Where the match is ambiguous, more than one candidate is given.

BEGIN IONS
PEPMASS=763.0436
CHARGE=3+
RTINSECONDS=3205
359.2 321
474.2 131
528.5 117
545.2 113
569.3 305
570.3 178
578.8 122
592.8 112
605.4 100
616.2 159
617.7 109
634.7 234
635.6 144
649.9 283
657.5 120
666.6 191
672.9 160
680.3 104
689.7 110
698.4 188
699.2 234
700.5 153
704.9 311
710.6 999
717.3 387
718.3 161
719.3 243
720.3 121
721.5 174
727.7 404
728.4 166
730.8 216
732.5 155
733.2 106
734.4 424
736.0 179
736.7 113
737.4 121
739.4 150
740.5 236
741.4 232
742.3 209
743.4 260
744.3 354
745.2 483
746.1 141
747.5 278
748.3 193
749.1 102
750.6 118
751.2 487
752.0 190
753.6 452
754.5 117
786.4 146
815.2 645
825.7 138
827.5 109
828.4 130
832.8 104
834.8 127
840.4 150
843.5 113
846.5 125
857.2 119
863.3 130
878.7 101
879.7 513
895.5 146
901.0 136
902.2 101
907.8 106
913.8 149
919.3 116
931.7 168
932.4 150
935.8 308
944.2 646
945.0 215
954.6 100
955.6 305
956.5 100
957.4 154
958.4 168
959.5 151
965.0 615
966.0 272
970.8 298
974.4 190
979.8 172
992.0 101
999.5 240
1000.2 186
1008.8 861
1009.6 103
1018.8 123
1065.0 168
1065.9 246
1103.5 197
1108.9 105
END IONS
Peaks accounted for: 359.2 y(3), 474.2 y(4), 592.8 b(10)++, 657.5 b(11)++, 672.9 y(11)++ or y(16)+++, 710.6 y(17)+++, 717.3 y(6), 718.3 y(6) isotope, 721.5 b(12)++, 734.4 y(18)+++, 751.2 y(12)++, 815.2 y(13)++, 846.5 y(7), 879.7 y(14)++, 944.2 y(15)++, 965.0 b(16)++, 974.4 y(8), 1008.8 y(16)++, 1065.0 y(17)++, 1103.5 y(9)
Assignment: SALEEEKRQLEQENEDLAR
Reliability: confident
Modifications: none | Calculated mass: 2286.1088 Da | Precursor mass error: +0.1 ppm | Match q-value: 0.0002

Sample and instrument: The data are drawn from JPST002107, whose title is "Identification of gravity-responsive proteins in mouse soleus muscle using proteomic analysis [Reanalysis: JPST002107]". Sample: Mus musculus. Proteolysis: trypsin. Recorded with CID fragmentation (instrument: LTQ Orbitrap Elite). Fragments were measured at unit resolution, so match them within 0.5 m/z.